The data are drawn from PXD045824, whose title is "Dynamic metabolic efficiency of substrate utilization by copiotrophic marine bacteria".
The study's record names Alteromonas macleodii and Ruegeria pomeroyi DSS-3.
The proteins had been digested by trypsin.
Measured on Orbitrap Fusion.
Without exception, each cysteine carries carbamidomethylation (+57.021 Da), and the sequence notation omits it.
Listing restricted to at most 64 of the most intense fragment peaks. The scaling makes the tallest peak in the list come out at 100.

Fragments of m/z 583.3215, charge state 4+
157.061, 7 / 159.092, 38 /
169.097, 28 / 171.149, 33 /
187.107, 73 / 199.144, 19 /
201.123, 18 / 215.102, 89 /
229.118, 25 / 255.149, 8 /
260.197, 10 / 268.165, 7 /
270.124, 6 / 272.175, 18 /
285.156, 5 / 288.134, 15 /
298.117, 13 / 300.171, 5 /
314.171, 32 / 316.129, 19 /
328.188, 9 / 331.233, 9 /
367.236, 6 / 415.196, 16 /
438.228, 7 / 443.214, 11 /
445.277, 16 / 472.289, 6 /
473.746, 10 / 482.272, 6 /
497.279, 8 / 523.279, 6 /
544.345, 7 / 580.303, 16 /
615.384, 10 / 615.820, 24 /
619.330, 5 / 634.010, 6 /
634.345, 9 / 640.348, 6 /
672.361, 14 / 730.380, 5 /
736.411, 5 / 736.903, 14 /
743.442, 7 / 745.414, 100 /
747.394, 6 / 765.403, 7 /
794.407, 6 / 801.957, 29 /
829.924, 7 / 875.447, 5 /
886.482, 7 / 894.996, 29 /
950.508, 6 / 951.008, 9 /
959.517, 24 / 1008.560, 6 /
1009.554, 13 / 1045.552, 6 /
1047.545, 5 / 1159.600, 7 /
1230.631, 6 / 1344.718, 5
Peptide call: VDVVEWLPIRDHQQAVNALK (0.99)
PTMs: none | Theoretical neutral mass: 2329.2543 Da | Intensity explained: 77% | Bond coverage: 14 of 19 | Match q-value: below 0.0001
Identified fragments:
745.414	y13++
215.102	b2
187.107	a2
159.092	Imm-W
171.149	VV-CO internal
314.171	b3
801.957	y14++
894.996	y15++
229.118	VE internal
959.517	y16++
199.144	VV internal
316.129	EW internal
272.175	WL-CO internal
201.123	VE-CO internal
415.196	VEW internal
445.277	y4
288.134	EW-CO internal
736.903	y13-NH3++
298.117	EW-H2O internal
443.214	DVVE internal
260.197	y2
615.384	y6
331.233	y3
328.188	VVE internal
951.008	y16-NH3++
497.279	y13+++
544.345	y5
743.442	y7
886.482	y15-NH3++
747.394	PIRDHQ internal
482.272	PIRD internal
1008.560	y9
640.348	y11++
950.508	y16-H2O++
300.171	WL internal
619.330	PIRDH internal
285.156	AVN internal
736.411	y13-H2O++